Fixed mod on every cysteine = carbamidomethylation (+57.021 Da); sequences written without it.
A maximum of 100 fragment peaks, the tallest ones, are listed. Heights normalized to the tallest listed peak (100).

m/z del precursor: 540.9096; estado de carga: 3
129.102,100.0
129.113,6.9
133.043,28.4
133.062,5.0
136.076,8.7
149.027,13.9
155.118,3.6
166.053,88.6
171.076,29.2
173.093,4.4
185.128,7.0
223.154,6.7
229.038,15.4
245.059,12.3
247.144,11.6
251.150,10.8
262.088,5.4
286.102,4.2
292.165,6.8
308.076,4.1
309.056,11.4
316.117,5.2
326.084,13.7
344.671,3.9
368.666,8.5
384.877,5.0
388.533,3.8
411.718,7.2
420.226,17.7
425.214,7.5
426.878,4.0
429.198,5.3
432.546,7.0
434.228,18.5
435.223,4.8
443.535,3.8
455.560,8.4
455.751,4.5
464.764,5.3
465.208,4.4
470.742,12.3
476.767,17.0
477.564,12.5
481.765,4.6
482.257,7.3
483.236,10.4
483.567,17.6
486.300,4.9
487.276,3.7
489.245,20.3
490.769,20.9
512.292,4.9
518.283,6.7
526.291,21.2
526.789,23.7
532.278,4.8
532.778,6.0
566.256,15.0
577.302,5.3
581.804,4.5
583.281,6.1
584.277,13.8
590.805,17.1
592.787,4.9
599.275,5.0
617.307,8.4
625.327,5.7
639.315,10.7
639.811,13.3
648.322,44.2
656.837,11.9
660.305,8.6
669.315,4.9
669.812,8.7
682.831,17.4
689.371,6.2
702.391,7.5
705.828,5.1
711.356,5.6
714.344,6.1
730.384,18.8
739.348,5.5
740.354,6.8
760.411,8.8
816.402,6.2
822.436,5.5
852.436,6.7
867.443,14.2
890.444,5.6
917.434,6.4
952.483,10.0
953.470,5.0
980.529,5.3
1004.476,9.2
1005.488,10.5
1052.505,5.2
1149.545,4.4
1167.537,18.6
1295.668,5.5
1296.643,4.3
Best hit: KYSTHLHLAEDCM[Oxidation] [99%]
Elemental formula: C68H105N19O23S2; Calculated mass: 1619.7072 Da; Error: -0.1 ppm; Share of listed intensity explained: 36%; Bond coverage: 9 of 12; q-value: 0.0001; Source protein: Syntaxin-binding protein 1 (STXBP1, P61764); Protein positions: 343-355; Organism: Homo sapiens; Neutral mass: 1619.707 Da
Peak labels: y1 at 166.053 | y2 at 326.084 | b2 at 292.165 | b5 at 617.307 | b6 at 730.384 | b7 at 867.443 | b7^2+ at 434.228 | b8 at 980.529 | b8^2+ at 490.769 | b9^2+ at 526.291 | b10^2+ at 590.805 | b11^2+ at 648.322 | b7-18^2+ at 425.214 | b8-18^2+ at 481.765 | b8-17^2+ at 482.257 | b10-18^2+ at 581.804 | b11-18^2+ at 639.315 | b11-17^2+ at 639.811 | a6 at 702.391 | internal-LAED at 429.198 | imm(C(cam)) at 133.043 | imm(Y) at 136.076 | b9^2+ M+1 at 526.789

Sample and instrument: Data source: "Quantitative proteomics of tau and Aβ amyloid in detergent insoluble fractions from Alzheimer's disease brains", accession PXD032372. Sample origin: Homo sapiens. Sample details: material: frontal cortex; clinical group: Alzheimer's disease. The peptides come from proteins digested with Lys-N. Spectra were recorded on Orbitrap Eclipse using HCD fragmentation.